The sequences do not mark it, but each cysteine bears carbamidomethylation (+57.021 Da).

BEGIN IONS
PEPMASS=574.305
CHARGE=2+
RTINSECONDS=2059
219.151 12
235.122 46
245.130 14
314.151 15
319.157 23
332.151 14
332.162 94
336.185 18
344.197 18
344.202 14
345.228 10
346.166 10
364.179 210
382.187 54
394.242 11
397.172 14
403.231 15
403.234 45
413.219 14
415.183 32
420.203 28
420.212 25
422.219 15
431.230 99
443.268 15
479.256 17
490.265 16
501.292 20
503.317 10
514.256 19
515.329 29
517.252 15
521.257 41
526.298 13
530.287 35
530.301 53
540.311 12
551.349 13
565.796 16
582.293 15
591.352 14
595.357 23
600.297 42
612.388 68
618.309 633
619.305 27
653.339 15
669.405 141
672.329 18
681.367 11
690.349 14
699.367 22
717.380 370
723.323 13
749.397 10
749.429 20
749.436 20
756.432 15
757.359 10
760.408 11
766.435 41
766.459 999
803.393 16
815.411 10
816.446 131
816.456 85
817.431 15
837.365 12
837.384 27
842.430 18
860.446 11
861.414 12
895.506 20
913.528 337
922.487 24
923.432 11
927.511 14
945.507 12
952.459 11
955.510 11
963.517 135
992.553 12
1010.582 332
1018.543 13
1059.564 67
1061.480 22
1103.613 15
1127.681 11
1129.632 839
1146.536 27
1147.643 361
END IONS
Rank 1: SPFVVPTTDGK
Certainty: 99%
Modifications: none; Molecular formula: C52H82N12O17; Calculated monoisotopic mass: 1146.5921 Da; Residues whose order the peaks leave open: S1-P2, D9-K11
Fragment matches: 618.309 (y_6) | 717.380 (y_7) | 963.517 (y_9) | 816.446 (y_8) | 431.230 (b_4) | 332.162 (b_3) | 530.301 (b_5) | 403.234 (a_4) | 600.297 (y_6-H2O) | 521.257 (y_5) | 415.183 (int. PTTD) | 420.212 (y_4) | 319.157 (y_3) | 699.367 (y_7-H2O) | 344.197 (int. PFV) | 565.796 (precursor-NH3^2+) | 443.268 (int. PFVV) | 314.151 (b_3-H2O) | 413.219 (b_4-H2O) | 945.507 (y_9-H2O)
Apparently also in the isolation window: HPFPGPGLGIR, charge 2, m/z 574.32; its peaks: 235.122 (b_2) | 345.228 (y_3) | 382.187 (b_3) | 515.329 (y_5) | 612.388 (y_6) | 669.405 (y_7) | 766.459 (y_8) | 860.446 (b_9) | 913.528 (y_9) | 1010.582 (y_10)

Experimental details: The material is from Chryseobacterium nematophagum. Cleaved with trypsin. Spectra from timsTOF HT.